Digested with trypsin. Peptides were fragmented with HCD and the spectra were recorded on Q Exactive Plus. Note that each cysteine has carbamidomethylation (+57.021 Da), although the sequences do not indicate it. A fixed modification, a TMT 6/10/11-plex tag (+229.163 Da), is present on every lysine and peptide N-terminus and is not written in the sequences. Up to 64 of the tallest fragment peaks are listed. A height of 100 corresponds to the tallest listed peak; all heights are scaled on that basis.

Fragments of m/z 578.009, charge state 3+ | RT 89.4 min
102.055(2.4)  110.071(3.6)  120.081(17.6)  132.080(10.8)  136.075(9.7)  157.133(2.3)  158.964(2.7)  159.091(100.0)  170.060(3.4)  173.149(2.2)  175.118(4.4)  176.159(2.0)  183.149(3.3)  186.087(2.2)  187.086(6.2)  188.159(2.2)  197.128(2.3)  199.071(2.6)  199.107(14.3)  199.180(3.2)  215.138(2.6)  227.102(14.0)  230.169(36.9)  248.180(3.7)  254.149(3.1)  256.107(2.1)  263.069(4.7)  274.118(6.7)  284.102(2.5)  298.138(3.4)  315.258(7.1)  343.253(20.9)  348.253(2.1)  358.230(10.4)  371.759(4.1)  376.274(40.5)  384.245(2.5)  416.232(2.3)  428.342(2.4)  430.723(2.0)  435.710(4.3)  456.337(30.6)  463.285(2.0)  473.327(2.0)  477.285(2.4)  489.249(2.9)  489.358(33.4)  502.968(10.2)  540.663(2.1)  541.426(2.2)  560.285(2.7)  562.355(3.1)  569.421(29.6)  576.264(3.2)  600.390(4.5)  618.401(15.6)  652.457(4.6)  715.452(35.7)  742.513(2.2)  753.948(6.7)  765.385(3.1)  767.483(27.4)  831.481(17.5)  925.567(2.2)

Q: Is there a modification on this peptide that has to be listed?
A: The answer is yes: oxidation on M4.

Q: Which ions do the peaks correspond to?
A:
376.274	y1
489.358	y2
618.401	y3
715.452	y4
358.230	y4^2
343.253	b1
456.337	b2
569.421	b3
831.481	b5
600.390	y3-H2O
652.457	b4-CH4SO
767.483	b5-CH4SO
315.258	a1
428.342	a2
541.426	a3
199.107	int PE-CO
227.102	int PE
263.069	int M[Oxidation]D
102.055	Imm-E
159.091	Imm-W
230.169	tag ion

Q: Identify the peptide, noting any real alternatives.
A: LLLM[Oxidation]DWPELK [secure, 99%]

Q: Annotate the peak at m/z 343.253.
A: mz=343.253; ion=b1; description=the first residue (L), charge 1+